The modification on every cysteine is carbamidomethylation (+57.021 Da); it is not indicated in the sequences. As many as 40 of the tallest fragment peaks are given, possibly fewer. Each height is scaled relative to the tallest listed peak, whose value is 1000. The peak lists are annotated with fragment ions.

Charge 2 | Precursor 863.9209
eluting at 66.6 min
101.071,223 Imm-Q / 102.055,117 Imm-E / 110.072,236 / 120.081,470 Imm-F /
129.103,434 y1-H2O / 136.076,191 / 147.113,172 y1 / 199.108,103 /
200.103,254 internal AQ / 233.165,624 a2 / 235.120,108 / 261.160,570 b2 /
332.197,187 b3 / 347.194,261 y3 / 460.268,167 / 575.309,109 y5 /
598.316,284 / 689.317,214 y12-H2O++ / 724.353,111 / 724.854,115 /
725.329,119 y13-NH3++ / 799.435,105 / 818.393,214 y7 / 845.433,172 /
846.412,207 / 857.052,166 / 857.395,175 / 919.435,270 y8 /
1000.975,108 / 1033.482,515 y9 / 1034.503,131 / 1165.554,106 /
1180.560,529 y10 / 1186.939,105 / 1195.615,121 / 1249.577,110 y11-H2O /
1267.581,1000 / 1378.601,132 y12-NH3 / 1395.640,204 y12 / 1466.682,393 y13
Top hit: FLAQSFNTNEDIAEK (99%)
Mods: none; Molecular formula: C76H115N19O27; Monoisotopic mass: 1725.8210 Da; Share of listed intensity explained: 62%; Backbone bonds with an ion: 9 of 14; Precursor neutral mass: 1725.827 Da; Cleavage: one end was not made by the enzyme

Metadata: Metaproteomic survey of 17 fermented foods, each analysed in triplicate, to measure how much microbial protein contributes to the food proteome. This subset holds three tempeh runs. Conditions of this sample: material: tempeh; extract: SDS lysate, S-Trap tryptic peptides. For digestion, trypsin was used. Fragmentation by HCD; spectra measured on Orbitrap Exploris 480.